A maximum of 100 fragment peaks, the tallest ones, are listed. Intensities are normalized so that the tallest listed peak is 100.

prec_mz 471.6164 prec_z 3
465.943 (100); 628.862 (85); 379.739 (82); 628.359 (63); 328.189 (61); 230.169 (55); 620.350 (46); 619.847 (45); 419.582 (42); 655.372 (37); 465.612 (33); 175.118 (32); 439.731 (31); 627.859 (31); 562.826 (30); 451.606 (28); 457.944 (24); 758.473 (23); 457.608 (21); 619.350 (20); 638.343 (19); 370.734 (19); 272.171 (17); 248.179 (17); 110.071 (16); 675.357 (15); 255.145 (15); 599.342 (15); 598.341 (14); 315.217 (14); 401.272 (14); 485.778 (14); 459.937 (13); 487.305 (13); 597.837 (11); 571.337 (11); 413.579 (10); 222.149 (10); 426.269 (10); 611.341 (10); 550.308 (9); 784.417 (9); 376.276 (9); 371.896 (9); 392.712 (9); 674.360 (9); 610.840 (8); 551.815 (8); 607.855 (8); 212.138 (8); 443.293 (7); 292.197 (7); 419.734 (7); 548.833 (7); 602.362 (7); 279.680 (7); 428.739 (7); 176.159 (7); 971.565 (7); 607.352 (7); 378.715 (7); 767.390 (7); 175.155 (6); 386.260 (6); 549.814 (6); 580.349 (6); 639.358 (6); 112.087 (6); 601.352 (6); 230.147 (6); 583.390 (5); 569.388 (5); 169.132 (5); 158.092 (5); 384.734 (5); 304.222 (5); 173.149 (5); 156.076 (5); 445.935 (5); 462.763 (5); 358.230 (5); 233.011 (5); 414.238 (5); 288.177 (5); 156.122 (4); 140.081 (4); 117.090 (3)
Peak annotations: 112.087 is Imm-R-NH3; 158.092 is y1-NH3+; 175.118 is y1+; 222.149 is b2++; 230.169 is tag ion; 255.145 is y2-NH3+; 272.171 is y2+; 315.217 is y3++; 328.189 is b4++; 370.734 is y4-H2O++; 379.739 is y4++; 392.712 is b5++; 426.269 is b2-NH3+; 428.739 is y5-NH3++; 443.293 is b2+; 465.612 is prec-H2O+++; 465.943 is prec-NH3+++; 485.778 is y6++; 562.826 is b6-NH3++; 571.337 is b6++; 638.343 is b4-NH3+; 655.372 is b4+; 758.473 is y4+; 767.390 is b5-NH3+; 784.417 is b5+
Proposed sequence: (+229.16)-GRPDEK(+229.16)PR
Confidence in the match: 95%
Modified residues: a TMT 6/10/11-plex tag on the N-terminus and a TMT 6/10/11-plex tag on K6 | Chemical formula: C55[13C]8H107N17[15N]2O17 | Calculated monoisotopic mass: 1411.8301 Da | Precursor mass error: -2.0 ppm | Cleavages seen: 5 of 7 | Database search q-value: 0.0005 | From protein: Hepatoma-derived growth factor-related protein 2 (Hdgfl2, Q3UMU9) | Position in protein: 430-437 | Precursor neutral mass: 1411.827 Da

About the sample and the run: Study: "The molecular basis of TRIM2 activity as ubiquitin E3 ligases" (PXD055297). The study's record names Homo sapiens and Mus musculus. Sample conditions: method: TMT isobaric labelling, high pH reversed-phase fractionation, nanoLC-MS/MS DDA; fraction: fraction 10. Digestion of the proteins employed trypsin. Fragmentation was carried out by HCD.